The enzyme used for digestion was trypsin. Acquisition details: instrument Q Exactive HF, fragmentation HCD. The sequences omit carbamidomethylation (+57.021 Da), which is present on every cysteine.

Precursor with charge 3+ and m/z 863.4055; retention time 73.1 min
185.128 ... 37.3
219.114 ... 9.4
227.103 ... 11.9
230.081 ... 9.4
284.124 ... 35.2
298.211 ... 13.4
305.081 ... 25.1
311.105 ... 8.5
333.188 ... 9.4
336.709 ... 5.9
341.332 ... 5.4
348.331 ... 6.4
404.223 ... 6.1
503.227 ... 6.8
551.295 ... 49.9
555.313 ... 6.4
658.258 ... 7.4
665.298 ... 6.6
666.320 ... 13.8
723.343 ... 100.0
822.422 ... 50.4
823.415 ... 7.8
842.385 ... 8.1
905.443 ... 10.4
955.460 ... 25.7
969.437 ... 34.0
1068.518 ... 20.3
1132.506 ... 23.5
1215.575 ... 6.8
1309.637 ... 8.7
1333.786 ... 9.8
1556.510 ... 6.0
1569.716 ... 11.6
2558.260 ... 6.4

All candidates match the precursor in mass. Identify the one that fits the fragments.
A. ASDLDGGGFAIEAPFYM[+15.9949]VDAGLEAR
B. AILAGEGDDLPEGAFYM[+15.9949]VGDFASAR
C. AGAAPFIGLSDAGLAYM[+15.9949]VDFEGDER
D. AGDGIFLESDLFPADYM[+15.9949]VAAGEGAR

AILAGEGDDLPEGAFYM[+15.9949]VGDFASAR, candidate B. The b and y ion matches total 1 for A, 14 for B, 0 for C and 0 for D.

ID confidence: very strong, 99%
Marked peaks:
m/z 185.128: b2
m/z 219.114: internal AF
m/z 227.103: internal PE
m/z 284.124: internal PEG
m/z 298.211: b3
m/z 311.105: internal YM[+15.9949]
m/z 333.188: y3
m/z 404.223: y4
m/z 551.295: y5
m/z 555.313: b6
m/z 666.320: y6
m/z 723.343: y7
m/z 822.422: y8
m/z 842.385: b9
m/z 905.443: y9-CH4SO
m/z 955.460: b10
m/z 969.437: y9
m/z 1132.506: y10
m/z 1215.575: y11-CH4SO
m/z 1309.637: b14